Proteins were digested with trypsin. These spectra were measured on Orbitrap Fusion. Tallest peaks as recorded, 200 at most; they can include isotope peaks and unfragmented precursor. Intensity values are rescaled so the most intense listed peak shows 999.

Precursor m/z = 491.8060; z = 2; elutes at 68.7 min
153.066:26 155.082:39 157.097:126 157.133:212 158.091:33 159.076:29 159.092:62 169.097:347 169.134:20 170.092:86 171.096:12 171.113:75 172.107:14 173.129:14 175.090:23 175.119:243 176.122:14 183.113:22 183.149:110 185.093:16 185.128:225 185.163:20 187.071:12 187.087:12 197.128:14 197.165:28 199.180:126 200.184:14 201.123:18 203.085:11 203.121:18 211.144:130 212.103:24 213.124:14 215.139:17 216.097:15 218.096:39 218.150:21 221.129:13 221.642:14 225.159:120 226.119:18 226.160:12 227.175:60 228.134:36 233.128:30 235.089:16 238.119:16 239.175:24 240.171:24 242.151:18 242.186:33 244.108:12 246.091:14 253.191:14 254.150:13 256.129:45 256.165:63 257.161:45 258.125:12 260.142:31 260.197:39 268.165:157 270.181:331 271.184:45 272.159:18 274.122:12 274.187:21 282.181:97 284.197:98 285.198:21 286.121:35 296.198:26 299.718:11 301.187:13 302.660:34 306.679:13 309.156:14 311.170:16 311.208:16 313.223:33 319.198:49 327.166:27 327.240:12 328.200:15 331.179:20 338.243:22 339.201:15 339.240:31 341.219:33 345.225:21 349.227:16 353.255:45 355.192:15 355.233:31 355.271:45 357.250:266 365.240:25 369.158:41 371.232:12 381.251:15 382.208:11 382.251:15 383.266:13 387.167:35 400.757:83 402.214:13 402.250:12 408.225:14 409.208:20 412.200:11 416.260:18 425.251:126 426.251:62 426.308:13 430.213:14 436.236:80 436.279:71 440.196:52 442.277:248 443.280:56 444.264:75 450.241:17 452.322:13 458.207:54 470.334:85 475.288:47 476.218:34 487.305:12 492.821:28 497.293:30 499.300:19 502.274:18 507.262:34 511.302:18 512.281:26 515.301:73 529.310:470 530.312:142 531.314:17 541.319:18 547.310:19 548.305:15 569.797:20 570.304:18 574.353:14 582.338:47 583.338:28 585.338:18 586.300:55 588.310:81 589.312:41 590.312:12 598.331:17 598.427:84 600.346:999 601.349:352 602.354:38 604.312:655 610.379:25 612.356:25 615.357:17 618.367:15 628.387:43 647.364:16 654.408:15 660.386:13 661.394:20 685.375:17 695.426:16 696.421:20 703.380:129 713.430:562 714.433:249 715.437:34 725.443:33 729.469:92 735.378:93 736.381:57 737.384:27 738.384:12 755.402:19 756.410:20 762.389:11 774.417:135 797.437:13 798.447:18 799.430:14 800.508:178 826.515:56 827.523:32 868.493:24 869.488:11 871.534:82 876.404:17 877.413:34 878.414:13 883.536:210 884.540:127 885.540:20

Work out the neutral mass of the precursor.
Computed: 981.597 Da. Method: (m/z − 1.00728) × 2.

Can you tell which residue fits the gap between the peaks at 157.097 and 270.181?
A difference of 113.084 is observed; it matches leucine or isoleucine (L/I), residue mass 113.084.

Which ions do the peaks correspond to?
175.119 = y1, 274.187 = y2, 345.225 = y3, 442.277 = y4, 529.310 = y5, 600.346 = y6, 713.430 = y7, 826.515 = y8, 883.536 = y9, 157.097 = b2, 270.181 = b3, 383.266 = b4, 158.091 = y1-NH3, 257.161 = y2-NH3, 328.200 = y3-NH3, 425.251 = y4-NH3, 511.302 = y5-H2O, 512.281 = y5-NH3, 582.338 = y6-H2O, 695.426 = y7-H2O, 242.186 = a3, 355.271 = a4, 238.119 = int ASP-H2O, 254.150 = int LAS-H2O, 256.129 = int ASP, 268.165 = int PAV, 272.159 = int LAS, 284.197 = int GLL, 327.166 = int ASPA, 355.233 = int GLLA, 176.122 = y1 isotope, 271.184 = b3 isotope, 285.198 = int GLL isotope, 426.251 = y4-NH3 isotope, 443.280 = y4 isotope, 530.312 = y5 isotope, 531.314 = y5 2nd isotope, 583.338 = y6-H2O isotope, 601.349 = y6 isotope, 602.354 = y6 2nd isotope, 714.433 = y7 isotope, 715.437 = y7 2nd isotope, 827.523 = y8 isotope, 884.540 = y9 isotope, 885.540 = y9 2nd isotope

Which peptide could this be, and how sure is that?
1. VGLLASPAVR, probability 99%
Looks chimeric with: LPAVPGMTAK, 2+, precursor 492.78. Ions: 211.144 = b2, 218.150 = y2, 282.181 = b3, 319.198 = y3, 381.251 = b4, 450.241 = y4, 507.262 = y5, 604.312 = y6, 703.380 = y7, 774.417 = y8